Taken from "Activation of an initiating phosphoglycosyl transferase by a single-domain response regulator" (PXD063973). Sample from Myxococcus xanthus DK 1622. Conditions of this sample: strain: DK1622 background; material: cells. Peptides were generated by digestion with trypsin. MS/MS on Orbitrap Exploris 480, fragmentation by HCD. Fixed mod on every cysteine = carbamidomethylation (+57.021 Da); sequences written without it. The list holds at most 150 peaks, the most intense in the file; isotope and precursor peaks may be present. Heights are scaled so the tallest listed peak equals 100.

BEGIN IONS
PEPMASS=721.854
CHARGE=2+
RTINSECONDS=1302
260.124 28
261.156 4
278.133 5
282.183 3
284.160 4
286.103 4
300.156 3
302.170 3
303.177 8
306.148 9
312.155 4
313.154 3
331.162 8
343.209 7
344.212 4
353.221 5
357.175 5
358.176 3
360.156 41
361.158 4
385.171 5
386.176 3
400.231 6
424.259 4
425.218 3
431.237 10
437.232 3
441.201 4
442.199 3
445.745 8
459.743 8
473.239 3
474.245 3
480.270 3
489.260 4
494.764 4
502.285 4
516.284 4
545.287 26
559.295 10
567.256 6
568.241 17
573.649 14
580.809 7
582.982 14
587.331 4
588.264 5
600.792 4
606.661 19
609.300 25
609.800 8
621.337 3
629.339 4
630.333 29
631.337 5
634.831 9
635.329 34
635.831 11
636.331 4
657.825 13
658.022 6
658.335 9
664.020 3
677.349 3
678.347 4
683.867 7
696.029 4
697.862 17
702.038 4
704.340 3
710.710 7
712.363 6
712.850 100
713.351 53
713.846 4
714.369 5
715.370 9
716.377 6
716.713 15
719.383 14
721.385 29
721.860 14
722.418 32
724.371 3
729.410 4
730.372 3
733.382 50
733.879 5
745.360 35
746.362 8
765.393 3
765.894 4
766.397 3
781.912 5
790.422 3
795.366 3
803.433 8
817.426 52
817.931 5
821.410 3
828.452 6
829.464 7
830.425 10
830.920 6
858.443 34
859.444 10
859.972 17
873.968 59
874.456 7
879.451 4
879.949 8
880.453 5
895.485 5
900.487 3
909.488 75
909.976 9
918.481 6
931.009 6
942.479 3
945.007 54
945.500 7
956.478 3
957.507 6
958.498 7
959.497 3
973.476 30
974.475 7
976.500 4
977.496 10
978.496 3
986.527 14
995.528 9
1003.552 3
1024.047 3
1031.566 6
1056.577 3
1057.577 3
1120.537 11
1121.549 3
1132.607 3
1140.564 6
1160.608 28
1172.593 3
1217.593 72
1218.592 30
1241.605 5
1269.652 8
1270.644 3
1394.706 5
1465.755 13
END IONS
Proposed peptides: {"QPPFDLDAQQQR": "confident"}
Formula: C62H95N19O21
Calculated monoisotopic mass: 1441.6950 Da
Share of listed intensity explained: 36%
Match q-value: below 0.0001
Protein match: Chaperone protein HtpG (htpG, Q1CZI7)
Protein's organism: Myxococcus xanthus
Observed mass: 1441.693 Da
Residues the ladder does not order: Q11-R12
Assigned peaks: 712.850 precursor-H2O++, 1217.593 y10, 713.351 precursor-H2O++ isotope, 360.156 int. PFD, 745.360 y6, 858.443 y7, 973.476 y8, 1218.592 y10 isotope, 630.333 y5, 609.300 y10++, 568.241 b5-NH3, 721.860 precursor++, 657.825 y11++, 1120.537 y9, 559.295 y4, 859.444 y7 isotope, 431.237 y3, 306.148 b3-NH3, 609.800 y10++ isotope, 746.362 y6 isotope, 303.177 y2, 974.475 y8 isotope, 567.256 b5-H2O, 631.337 y5 isotope, 588.264 int. PFDLD, 600.792 y10-NH3++, 361.158 int. PFD isotope, 1121.549 y9 isotope, 795.366 b7-H2O, 473.239 int. PFDL, 300.156 int. LDA
Likely also present: RKDGQYGLIEPHAPAIAATGT [z=3] - 278.133 y3, 400.231 b3, 918.481 b8, 1031.566 b9, 1160.608 b10, 1465.755 b13